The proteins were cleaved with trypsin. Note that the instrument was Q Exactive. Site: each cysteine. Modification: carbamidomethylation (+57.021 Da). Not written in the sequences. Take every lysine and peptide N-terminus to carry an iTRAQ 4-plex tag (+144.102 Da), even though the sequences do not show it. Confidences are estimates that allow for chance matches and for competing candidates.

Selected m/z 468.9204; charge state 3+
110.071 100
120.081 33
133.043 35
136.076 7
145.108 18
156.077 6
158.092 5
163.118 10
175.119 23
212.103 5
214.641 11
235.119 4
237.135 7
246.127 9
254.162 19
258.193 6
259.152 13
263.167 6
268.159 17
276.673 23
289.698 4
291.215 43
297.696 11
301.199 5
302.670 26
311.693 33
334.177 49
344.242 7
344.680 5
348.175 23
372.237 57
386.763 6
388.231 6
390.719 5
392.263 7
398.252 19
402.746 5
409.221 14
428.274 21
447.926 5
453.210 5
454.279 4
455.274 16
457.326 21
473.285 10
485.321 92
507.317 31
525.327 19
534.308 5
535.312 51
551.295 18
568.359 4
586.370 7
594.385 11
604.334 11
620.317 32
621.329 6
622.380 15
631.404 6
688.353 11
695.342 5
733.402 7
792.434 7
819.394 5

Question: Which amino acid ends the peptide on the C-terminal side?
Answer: Arginine (R).

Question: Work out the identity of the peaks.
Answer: y_1 +R = 175.119; y_3 +NV = 388.231; y_4 +Y = 551.295; y_5 +H = 688.353; y_5²⁺ = 344.680; y_6 +M = 819.394; b_1 +I = 258.193; b_2 +N = 372.237; b_3 +T = 473.285; b_4 +L = 586.370; y_1-NH3 = 158.092; b_3-H2O = 455.274; b_4-H2O = 568.359; a_2 = 344.242; H immonium = 110.071; Y immonium = 136.076; cleaved tag = 145.108

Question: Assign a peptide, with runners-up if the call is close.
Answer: INTLMHYNVR [very strong]

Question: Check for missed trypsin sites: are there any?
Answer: It has none.

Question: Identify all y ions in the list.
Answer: y1, y3, y4, y5 and y6.

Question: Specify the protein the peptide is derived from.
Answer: Plexin-B2 (Plxnb2, B2RXS4), residues 1546 to 1555; number of other genes with the same peptide: 1.